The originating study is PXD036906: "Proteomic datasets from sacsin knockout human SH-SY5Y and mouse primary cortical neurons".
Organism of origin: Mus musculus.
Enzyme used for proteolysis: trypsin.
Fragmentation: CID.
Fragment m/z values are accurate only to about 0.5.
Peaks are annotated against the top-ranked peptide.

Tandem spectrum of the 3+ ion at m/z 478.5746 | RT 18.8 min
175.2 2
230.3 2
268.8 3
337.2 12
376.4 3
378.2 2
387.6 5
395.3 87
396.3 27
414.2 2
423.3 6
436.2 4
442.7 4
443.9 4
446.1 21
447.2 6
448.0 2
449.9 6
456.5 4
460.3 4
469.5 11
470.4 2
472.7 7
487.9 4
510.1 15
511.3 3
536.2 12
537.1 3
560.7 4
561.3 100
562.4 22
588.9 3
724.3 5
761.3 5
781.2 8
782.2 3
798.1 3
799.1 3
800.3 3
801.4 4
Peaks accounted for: y1 376.4, y2 536.2, y3(2+) 337.2, y4(2+) 387.6, y5(2+) 423.3, y6(2+) 487.9, b2 460.3, b5 761.3, b6(2+) 449.9, a3 561.3, y2 iso1 537.1
Best candidate: [TMT6plex]-DDEATHC[Carbamidomethyl]K[TMT6plex] [0.99]
Mods: a TMT 6/10/11-plex tag on the N-terminus, carbamidomethylation on C7 and a TMT 6/10/11-plex tag on K8 | Backbone bonds with an ion: 6 of 7 | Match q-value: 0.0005